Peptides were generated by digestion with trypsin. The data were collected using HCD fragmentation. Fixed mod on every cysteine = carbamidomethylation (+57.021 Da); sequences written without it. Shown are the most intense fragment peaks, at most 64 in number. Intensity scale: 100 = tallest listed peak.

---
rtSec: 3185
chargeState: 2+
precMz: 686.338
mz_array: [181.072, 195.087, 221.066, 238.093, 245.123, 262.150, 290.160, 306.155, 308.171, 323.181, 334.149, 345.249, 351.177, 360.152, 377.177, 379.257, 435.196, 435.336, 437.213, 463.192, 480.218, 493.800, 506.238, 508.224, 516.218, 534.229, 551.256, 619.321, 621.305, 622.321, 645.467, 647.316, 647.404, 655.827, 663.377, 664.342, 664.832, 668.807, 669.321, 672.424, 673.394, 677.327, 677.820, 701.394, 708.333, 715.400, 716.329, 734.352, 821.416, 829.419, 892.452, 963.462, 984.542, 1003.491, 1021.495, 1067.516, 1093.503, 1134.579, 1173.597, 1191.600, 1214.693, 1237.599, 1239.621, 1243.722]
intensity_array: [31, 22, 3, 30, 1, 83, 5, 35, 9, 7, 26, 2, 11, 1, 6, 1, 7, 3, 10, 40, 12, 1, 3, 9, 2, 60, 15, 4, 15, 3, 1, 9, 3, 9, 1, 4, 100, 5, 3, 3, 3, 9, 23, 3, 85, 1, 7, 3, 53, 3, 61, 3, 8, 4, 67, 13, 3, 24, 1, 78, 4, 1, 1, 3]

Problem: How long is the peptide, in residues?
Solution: Number of residues: 12.

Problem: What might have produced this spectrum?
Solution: [Carbamyl]-HGLEAISIMDSR [high, 99%]

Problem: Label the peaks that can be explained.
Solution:
b1	181.072
b2	238.093
y2-NH3	245.123
y2	262.150
a3	323.181
b3	351.177
y3-NH3	360.152
y3	377.177
b4	480.218
b5	551.256
y5	621.305
b6	664.342
prec-H2O^2	677.327
prec-NH3^2	677.820
y6	708.333
y7	821.416
y8	892.452
y9-H2O	1003.491
y9	1021.495
y10	1134.579
y11-H2O	1173.597
y11	1191.600